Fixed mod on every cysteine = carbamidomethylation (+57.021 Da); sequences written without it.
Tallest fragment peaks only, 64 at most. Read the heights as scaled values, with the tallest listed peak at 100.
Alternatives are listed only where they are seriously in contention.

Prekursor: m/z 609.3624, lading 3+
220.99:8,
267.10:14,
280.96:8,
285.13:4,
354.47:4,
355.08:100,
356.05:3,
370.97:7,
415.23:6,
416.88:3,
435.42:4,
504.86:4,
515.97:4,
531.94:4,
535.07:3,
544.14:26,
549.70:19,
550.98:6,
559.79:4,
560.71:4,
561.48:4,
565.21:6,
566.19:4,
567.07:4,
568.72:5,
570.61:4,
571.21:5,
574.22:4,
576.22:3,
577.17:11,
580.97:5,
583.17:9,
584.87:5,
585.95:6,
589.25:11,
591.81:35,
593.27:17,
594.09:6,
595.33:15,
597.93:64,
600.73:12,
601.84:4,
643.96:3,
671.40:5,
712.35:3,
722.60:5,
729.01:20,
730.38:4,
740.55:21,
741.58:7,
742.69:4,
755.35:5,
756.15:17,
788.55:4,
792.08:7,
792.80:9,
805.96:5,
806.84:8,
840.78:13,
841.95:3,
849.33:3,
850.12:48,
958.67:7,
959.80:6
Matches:
1) KSTPLSDTKKPSALKPK [near certain, 99%]
Modified residues: none; Elemental formula: C81H144N22O25; Error: -1.1 ppm; Backbone bonds with an ion: 5 of 16; From protein: Microtubule-associated protein 1B (Map1b, P14873); Protein positions: 739-755; Taxon: Mus musculus; Residues the ladder does not order: K1-D7, T8-K9, P11-A13, L14-K15, P16-K17
Marked peaks: b10 2+ (544.14), y10 2+ (549.70), y11-H2O 2+ (597.93), b13 2+ (671.40), y7 (740.55), y7 isotope (741.58), b15 2+ (792.08), b16 2+ or y16-H2O 2+ (840.78), b9 (958.67)

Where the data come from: The sample was sourced from Mus musculus. Recorded for this sample: strain: Neuro2A; material: cells; extract: anti-FLAG immunoprecipitate. Protease used: trypsin. MS used: LTQ Orbitrap. Expect fragment mass errors of up to 0.5 m/z.